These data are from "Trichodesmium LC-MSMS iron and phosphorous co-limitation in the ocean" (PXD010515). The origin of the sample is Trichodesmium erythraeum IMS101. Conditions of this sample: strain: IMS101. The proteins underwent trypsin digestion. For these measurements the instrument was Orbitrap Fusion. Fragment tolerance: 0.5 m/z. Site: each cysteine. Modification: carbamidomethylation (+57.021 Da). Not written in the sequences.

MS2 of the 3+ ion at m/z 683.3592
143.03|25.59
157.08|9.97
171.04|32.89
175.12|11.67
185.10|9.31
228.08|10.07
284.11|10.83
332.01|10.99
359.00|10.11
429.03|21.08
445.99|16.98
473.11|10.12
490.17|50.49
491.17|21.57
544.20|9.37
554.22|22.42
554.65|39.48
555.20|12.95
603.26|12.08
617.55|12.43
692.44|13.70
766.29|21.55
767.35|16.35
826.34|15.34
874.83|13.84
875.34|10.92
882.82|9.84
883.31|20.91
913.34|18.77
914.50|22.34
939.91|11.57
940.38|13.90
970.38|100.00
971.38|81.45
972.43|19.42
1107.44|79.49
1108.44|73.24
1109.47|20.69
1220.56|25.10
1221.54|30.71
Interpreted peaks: 175.12 [y1 +R]; 490.17 [y4 +PAF]; 603.26 [y5 +I]; 766.29 [y6 +Y]; 913.34 [y7 +F]; 970.38 [y8 +G]; 1107.44 [y9 +H]; 554.65 [y9^2]; 1220.56 [y10 +L]; 826.34 [y14^2]; 883.31 [y15^2 +N]; 939.91 [y16^2 +L]; 171.04 [b2 +VA]; 284.11 [b3 +L]; 157.08 [y1-H2O]; 143.03 [a2]; 491.17 [y4 iso1]
Putative peptide: VALNSEDVLHGFYIPAFR
P(correct): 99%
Mods: none
Molecular formula: C96H142N24O26
Calculated monoisotopic mass: 2047.0527 Da
Intensity explained: 52%
Backbone bonds with an ion: 11 of 17
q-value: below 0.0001
Protein match: Cytochrome c oxidase subunit 2 (Tery_0278, Q119R4)
Protein positions: 184-201
Species: Trichodesmium erythraeum